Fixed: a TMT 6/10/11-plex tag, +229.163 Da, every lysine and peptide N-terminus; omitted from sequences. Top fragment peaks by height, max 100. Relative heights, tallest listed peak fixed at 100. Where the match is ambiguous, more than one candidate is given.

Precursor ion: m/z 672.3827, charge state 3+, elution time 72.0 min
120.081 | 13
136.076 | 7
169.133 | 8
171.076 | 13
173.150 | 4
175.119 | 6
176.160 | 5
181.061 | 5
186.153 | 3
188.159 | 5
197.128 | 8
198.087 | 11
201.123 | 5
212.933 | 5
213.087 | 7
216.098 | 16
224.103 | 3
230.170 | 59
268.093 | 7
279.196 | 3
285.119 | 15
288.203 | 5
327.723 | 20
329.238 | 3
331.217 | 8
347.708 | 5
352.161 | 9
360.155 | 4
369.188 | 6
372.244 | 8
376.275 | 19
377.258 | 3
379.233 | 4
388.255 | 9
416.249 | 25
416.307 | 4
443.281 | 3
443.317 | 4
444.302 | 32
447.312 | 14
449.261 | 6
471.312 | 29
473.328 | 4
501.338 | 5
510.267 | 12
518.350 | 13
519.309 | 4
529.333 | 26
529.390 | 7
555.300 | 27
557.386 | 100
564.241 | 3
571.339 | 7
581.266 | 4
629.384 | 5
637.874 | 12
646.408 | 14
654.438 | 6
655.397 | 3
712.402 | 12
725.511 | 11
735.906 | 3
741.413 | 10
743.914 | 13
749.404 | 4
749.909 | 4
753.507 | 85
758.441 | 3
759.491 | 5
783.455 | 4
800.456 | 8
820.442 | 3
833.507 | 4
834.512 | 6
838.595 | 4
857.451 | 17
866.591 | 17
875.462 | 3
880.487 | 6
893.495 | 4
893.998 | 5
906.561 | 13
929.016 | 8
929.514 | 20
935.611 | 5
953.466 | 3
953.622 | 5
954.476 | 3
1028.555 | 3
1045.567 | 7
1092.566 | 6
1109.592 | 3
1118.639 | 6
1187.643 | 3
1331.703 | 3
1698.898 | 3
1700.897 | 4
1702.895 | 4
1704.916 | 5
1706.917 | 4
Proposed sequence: WIPDRPDFIQAAK (firm)
Molecular formula: C89[13C]8H149N21[15N]2O23
Precursor error: -7.1 ppm
Matched intensity: 33%
Bond coverage: 10 of 12
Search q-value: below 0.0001
Organism: Equus caballus
Observed mass: 2014.126 Da
Peak annotations: 376.275 -> y1, 447.312 -> y2, 518.350 -> y3, 646.408 -> y4, 759.491 -> y5, 906.561 -> y6, 1118.639 -> y8, 637.874 -> y9^2, 743.914 -> y11^2, 800.456 -> y12^2, 416.249 -> b1, 529.333 -> b2, 741.413 -> b4, 449.261 -> b5^2, 1109.592 -> b7, 555.300 -> b7^2, 749.404 -> b10^2, 820.442 -> b12^2, 629.384 -> y4-17, 880.487 -> b5-17, 1092.566 -> b7-17, 388.255 -> a1, 501.338 -> a2, 360.155 -> internal PDF, 369.188 -> internal PDR, 581.266 -> internal PDRPD, 120.081 -> imm. F, 230.170 -> whole tag, 749.909 -> b10^2 13C

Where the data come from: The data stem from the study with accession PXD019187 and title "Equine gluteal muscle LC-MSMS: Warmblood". Taxonomy: Equus caballus. Conditions of this sample: strain: Warmblood; material: gluteus medius muscle; mixed groups: myofibrillar myopathy and control horses in one TMT10 set; extract: RIPA buffer protein extract, tryptic peptides. Proteolytic enzyme: trypsin. The measurements were made on Q Exactive HF.